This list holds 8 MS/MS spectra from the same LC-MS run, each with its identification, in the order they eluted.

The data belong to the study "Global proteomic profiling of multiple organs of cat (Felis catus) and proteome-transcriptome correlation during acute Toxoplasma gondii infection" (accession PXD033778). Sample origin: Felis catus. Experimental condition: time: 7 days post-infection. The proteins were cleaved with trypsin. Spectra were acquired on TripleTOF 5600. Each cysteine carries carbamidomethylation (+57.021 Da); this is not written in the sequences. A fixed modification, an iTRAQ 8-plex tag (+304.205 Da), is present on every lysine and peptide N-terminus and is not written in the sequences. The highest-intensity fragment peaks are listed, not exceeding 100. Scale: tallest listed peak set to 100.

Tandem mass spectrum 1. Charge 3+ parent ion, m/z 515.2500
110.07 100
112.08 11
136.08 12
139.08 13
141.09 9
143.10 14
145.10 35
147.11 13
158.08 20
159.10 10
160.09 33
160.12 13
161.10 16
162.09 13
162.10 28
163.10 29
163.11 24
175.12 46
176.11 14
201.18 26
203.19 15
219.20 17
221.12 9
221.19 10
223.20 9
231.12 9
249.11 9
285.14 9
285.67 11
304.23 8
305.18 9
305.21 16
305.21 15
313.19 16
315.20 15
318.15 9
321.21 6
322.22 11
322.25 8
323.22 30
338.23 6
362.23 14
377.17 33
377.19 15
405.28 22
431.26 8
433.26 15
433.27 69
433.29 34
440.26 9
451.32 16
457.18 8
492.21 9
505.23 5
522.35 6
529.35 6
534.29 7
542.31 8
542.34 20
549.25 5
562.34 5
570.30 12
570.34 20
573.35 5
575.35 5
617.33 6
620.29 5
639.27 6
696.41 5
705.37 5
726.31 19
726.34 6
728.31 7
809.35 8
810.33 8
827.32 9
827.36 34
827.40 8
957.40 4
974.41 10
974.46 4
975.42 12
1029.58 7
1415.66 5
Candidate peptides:
1. QHFTSFDSDR (prob. 99%)
Theoretical neutral mass: 1542.7370 Da | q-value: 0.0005 | Organism: Felis catus
Fragment ions:
110.07 imm(H)
175.12 y1
285.67 b2 2+
305.21 intact tag
377.17 y3
405.28 a1
433.27 b1
492.21 y4
542.34 a2
570.34 b2
639.27 y5
726.31 y6
809.35 y7-H2O
810.33 y7-NH3
827.36 y7
957.40 y8-NH3
974.41 y8

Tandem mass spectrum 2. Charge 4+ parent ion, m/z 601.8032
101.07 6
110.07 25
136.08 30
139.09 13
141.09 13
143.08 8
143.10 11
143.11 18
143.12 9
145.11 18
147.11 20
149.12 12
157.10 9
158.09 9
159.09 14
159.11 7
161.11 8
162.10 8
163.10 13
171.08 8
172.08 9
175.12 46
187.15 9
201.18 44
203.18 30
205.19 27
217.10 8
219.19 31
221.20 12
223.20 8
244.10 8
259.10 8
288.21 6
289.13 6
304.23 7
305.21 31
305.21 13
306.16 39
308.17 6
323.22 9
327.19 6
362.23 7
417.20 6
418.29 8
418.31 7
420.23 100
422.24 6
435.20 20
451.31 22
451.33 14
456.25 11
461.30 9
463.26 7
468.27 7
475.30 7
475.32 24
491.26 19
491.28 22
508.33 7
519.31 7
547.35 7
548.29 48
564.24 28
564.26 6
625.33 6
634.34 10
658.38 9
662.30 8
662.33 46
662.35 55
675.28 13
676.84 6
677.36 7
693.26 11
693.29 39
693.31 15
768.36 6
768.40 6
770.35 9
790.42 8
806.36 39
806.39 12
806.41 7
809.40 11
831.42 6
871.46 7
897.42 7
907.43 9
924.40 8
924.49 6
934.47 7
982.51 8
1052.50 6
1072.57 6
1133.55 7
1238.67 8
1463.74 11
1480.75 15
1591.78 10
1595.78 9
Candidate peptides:
1. DAGNFDQNKLEEEMR (prob. 99%)
Theoretical neutral mass: 2403.1950 Da | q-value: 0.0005 | Organism: Felis catus
Fragment ions:
101.07 imm(Q)
175.12 y1
289.13 y2-NH3
305.21 intact tag
306.16 y2
417.20 y3-H2O
420.23 b1
435.20 y3
491.28 b2
548.29 b3
564.24 y4
634.34 a4
662.33 y14 3+
662.35 b4
675.28 y5-H2O
693.29 y5
806.36 y6
809.40 b5
1052.50 b7
1238.67 y7
1463.74 y9-NH3
1480.75 y9
1595.78 y10

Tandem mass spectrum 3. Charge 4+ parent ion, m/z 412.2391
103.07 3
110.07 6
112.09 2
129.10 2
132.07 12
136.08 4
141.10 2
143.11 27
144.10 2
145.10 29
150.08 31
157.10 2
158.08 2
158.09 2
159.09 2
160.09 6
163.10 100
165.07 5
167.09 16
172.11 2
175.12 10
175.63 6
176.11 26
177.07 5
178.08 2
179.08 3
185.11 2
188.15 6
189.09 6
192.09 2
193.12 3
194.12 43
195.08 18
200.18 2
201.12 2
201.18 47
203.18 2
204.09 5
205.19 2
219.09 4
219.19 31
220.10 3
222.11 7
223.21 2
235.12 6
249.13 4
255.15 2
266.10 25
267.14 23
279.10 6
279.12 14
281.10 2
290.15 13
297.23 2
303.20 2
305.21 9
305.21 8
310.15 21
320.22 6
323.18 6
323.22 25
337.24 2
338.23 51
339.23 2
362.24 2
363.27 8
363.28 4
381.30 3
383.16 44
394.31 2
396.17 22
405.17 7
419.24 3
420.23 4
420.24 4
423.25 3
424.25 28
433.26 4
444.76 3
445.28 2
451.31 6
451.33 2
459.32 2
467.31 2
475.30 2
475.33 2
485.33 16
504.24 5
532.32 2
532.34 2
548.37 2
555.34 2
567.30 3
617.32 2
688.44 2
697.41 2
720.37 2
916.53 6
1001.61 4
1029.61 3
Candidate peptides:
1. QVRPMLLVDDR (prob. 90%)
Theoretical neutral mass: 1644.9288 Da | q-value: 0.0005 | Organism: Felis catus
Fragment ions:
158.09 y1-NH3
175.12 y1
290.15 y2
305.21 intact tag
405.17 y3
504.24 y4
532.34 b2
688.44 b3
916.53 b5
1029.61 b6

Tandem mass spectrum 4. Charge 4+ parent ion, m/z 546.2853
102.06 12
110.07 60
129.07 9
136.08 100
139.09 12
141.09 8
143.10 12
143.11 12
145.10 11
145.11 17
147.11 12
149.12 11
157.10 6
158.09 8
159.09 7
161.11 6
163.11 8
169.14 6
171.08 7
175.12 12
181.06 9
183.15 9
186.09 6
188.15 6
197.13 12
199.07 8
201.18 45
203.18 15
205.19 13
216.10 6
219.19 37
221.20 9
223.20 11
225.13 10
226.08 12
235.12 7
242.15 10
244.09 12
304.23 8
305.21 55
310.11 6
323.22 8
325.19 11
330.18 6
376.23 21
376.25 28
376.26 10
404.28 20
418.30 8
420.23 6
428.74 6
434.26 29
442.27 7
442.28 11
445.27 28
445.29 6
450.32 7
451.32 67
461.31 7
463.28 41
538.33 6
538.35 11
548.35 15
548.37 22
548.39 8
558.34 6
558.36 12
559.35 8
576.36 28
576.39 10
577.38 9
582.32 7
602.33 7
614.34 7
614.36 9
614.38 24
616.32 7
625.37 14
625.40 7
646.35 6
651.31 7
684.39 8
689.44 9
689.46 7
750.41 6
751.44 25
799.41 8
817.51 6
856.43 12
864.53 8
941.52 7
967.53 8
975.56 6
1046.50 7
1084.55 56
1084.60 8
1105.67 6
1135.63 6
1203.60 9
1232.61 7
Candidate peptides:
1. EIHDGLDFYYSSK (prob. 99%)
Theoretical neutral mass: 2181.1204 Da | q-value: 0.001 | Organism: Felis catus
Fragment ions:
110.07 imm(H)
136.08 imm(Y)
305.21 intact tag
434.26 b1
451.32 y1
538.35 y2
616.32 b8 2+
625.37 y3
684.39 b3
799.41 b4
856.43 b5
1084.55 b7

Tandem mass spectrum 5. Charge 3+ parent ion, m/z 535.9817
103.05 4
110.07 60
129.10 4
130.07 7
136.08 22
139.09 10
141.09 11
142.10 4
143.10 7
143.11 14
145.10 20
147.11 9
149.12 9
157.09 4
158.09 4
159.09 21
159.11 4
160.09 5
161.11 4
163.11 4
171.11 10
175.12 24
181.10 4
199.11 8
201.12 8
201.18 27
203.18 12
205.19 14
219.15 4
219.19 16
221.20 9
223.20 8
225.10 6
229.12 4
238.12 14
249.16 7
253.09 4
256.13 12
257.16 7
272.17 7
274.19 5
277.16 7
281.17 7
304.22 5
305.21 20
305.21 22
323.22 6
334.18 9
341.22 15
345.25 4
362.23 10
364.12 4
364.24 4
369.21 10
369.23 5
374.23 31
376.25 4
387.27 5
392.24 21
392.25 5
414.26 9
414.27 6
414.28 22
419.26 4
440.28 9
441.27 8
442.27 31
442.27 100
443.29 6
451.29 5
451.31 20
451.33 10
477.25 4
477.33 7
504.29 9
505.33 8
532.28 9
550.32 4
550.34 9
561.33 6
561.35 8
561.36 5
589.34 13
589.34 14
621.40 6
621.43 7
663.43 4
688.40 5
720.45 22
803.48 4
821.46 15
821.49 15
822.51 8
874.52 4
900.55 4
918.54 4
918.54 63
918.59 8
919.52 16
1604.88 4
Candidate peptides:
1. HFVPTGLYIVR (prob. 99%)
Theoretical neutral mass: 1604.9346 Da | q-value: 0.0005 | Organism: Felis catus
Fragment ions:
110.07 imm(H)
136.08 imm(Y)
158.09 y1-NH3
175.12 y1
238.12 internal-PTG-H2O
256.13 internal-PTG
257.16 y2-NH3
274.19 y2
305.21 intact tag
334.18 internal-GLY
369.21 internal-PTGL
387.27 y3
414.28 a1
442.27 b1
550.34 y4
561.35 a2
589.34 b2
663.43 y5
720.45 y6
803.48 y7-H2O
821.49 y7
918.54 y8

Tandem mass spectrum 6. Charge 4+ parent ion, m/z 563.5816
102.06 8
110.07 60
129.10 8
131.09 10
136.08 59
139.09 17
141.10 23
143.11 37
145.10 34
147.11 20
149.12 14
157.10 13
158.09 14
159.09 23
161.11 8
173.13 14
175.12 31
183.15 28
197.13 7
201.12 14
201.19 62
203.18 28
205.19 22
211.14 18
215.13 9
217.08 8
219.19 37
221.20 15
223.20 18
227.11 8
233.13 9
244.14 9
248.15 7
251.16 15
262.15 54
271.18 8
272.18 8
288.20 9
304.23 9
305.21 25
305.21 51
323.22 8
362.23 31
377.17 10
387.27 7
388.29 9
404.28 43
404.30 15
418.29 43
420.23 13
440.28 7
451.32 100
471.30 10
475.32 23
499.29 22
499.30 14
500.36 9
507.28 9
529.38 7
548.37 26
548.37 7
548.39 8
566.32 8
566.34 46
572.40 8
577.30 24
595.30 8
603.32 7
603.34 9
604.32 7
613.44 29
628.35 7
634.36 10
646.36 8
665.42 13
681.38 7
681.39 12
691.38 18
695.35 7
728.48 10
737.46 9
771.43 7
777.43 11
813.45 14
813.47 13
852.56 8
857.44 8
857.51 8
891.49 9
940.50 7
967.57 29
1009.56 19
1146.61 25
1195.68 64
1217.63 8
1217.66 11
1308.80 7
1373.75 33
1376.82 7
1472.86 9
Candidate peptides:
1. ITDGSPSKEDLLVLR (prob. 90%)
Theoretical neutral mass: 2250.3045 Da | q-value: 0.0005 | Organism: Felis catus
Fragment ions:
158.09 y1-NH3
175.12 y1
271.18 y2-NH3
288.20 y2
305.21 intact tag
387.27 y3
418.29 b1
500.36 y4
613.44 y5
634.36 b3
691.38 b4
728.48 y6
737.46 y10 2+
857.51 y7
1376.82 y9

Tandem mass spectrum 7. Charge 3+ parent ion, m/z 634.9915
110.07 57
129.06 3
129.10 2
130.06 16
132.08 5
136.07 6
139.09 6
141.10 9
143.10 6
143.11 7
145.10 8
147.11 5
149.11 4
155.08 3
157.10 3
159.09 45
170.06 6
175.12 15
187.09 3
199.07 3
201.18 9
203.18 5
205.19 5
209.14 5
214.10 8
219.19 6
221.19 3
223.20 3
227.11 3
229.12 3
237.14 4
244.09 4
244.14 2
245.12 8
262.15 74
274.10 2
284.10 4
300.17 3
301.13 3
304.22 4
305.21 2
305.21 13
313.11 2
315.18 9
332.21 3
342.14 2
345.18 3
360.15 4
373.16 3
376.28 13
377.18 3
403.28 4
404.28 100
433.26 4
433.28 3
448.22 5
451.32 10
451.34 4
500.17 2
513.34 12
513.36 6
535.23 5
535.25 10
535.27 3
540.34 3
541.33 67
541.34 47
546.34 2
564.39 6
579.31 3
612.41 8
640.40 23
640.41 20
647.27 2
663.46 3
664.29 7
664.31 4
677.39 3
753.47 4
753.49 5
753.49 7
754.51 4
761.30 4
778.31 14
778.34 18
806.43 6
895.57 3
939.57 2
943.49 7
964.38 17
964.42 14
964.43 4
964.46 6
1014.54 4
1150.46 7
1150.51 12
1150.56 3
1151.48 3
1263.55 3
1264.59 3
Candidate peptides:
1. VHVLWWNESADSR (prob. 99%)
Theoretical neutral mass: 1901.9691 Da | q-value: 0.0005 | Organism: Felis catus
Fragment ions:
110.07 imm(H)
159.09 imm(W)
175.12 y1
244.09 internal-NE
244.14 y2-H2O
245.12 y2-NH3
262.15 y2
274.10 internal-SAD
300.17 internal-LW
301.13 internal-WN
305.21 intact tag
360.15 y3-NH3
376.28 a1
377.18 y3
404.28 b1
448.22 y4
513.34 a2
535.25 y5
541.34 b2
612.41 a3
640.41 b3
647.27 y6-NH3
664.29 y6
753.49 b4
761.30 y7-NH3
778.34 y7
939.57 b5
964.42 y8
1150.51 y9
1263.55 y10

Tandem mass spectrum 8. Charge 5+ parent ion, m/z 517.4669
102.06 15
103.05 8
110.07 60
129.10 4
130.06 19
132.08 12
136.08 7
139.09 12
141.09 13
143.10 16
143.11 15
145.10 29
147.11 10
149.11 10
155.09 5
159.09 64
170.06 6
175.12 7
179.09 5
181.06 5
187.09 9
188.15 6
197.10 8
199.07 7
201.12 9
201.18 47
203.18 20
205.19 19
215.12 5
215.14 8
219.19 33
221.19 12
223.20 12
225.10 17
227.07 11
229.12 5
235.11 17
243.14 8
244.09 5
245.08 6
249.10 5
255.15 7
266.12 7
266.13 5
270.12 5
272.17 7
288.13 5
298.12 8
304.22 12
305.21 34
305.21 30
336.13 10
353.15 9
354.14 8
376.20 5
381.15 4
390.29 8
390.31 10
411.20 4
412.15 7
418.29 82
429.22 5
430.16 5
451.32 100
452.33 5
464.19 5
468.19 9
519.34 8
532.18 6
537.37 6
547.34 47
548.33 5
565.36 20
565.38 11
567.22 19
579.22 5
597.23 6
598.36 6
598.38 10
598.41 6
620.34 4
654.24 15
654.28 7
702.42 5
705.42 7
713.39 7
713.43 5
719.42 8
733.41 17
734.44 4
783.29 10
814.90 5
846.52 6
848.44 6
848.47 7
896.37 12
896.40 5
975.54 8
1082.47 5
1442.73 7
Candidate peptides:
1. IEWLESHQDADIEDFK (prob. 99%)
Theoretical neutral mass: 2582.3114 Da | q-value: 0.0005 | Organism: Felis catus
Fragment ions:
102.06 imm(E)
110.07 imm(H)
159.09 imm(W)
305.21 intact tag
353.15 internal-SHQ
381.15 internal-HQD
418.29 b1
451.32 y1
519.34 a2
547.34 b2
598.38 y2
705.42 a3
733.41 b3
814.90 b11 2+
975.54 b5
1442.73 b9